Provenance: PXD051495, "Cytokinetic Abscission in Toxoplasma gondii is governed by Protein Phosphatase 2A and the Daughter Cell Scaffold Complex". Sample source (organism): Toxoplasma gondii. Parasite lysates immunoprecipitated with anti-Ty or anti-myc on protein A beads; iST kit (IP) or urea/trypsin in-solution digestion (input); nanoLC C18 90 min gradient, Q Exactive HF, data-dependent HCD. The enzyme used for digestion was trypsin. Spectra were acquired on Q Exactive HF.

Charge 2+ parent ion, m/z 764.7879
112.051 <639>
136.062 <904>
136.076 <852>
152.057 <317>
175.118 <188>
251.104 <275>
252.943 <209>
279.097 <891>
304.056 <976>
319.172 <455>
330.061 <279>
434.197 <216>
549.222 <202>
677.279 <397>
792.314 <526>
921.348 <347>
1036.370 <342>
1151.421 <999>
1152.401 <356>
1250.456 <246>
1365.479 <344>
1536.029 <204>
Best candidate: YDVDDEDQDDSGR
How sure: confident, 99%
Mods: none; Chemical formula: C59H85N17O31; Explained intensity: 62%; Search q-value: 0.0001; From protein: Prolyl endopeptidase (TGME49_286120, S8F5F2); Organism: Toxoplasma gondii; Order taken from the database: S11-G12
Annotation:
175.118 y1
319.172 y3
434.197 y4
549.222 y5
677.279 y6
792.314 y7
921.348 y8
1036.370 y9
1151.421 y10
1250.456 y11
1365.479 y12
279.097 b2
251.104 a2
136.076 Y immonium